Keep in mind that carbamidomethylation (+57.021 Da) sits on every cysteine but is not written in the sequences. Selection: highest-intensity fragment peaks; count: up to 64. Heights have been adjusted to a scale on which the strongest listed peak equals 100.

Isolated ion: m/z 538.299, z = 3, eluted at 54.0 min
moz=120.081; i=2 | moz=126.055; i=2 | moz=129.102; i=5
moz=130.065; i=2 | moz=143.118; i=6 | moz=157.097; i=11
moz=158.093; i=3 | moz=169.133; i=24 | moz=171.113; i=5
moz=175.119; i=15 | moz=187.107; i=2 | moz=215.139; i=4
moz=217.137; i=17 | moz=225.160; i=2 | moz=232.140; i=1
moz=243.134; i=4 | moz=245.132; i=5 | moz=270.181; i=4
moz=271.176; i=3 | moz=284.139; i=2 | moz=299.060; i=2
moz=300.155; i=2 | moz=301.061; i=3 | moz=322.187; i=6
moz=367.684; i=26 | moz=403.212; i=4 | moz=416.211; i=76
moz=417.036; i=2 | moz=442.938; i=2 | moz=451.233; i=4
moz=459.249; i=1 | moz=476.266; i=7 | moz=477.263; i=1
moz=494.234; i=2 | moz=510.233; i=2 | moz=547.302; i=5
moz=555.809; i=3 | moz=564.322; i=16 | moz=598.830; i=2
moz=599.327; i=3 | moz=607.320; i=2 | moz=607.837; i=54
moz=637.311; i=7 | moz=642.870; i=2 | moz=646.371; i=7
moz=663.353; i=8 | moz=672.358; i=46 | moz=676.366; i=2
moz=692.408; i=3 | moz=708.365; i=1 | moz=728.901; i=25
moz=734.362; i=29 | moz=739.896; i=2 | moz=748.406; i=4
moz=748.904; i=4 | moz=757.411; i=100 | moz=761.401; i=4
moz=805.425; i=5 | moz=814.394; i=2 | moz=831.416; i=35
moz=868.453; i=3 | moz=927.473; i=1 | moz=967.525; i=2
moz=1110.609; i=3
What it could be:
1. VGLESPLRDVAGMLR | 0.99
Modified residues: none
Calculated monoisotopic mass: 1611.8767 Da
Bond coverage: 12 of 14
Stretches of unproven order: P6-L7, G12-M13
Annotation: 175.119 = y1+, 476.266 = y4+, 547.302 = y5+, 646.371 = y6+, 761.401 = y7+, 459.249 = y8++, 564.322 = y10++, 607.837 = y11++, 672.358 = y12++, 728.901 = y13++, 757.411 = y14++, 157.097 = b2+, 270.181 = b3+, 967.525 = b9+, 663.353 = b13++, 158.093 = y1-NH3+, 271.176 = y2-NH3+, 1110.609 = y10-NH3+, 555.809 = y10-NH3++, 598.830 = y11-H2O++, 599.327 = y11-NH3++, 748.406 = y14-H2O++, 748.904 = y14-NH3++, 129.102 = a2+, 143.118 = internal GL-CO, 171.113 = internal GL, 215.139 = internal LE-CO, 243.134 = internal LE, 300.155 = internal GLE
Apparently also in the isolation window: LMPPWEFR [z=2] - 245.132 = b2+, 322.187 = y2+, 451.233 = y3+, 637.311 = y4+, 734.362 = y5+, 831.416 = y6+

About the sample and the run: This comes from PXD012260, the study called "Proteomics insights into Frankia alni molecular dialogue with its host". The origin of the sample is Frankia alni ACN14a. Sample conditions: strain: ACN14a. The digest was prepared with trypsin. Spectrometer: Q Exactive.